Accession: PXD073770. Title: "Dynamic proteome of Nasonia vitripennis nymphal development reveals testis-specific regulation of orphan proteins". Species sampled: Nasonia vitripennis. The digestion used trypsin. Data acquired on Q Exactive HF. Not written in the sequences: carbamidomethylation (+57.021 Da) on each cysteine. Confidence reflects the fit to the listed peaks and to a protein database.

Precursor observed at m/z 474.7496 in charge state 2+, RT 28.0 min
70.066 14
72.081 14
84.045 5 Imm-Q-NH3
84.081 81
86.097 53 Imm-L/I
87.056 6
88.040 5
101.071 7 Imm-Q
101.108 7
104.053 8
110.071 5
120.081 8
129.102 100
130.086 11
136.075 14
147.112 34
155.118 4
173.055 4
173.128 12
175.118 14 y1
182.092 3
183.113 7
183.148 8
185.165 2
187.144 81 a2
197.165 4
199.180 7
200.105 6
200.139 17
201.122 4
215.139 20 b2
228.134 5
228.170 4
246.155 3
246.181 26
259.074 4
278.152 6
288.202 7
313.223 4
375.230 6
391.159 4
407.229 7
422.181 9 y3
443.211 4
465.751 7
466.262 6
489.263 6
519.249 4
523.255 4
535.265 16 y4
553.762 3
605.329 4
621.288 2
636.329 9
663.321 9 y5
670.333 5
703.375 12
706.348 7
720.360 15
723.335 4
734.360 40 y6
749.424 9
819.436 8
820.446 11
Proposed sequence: TIAQLSCR
Certainty: 0.99
Modified residues: only the fixed ones | Formula: C38H69N13O13S | Calculated mass: 947.4859 Da | Error: -1.3 ppm | Protein: Uncharacterized protein (A0A7M7H737) | Residues: 377-384 | Protein's organism: Nasonia vitripennis | Precursor neutral mass: 947.485 Da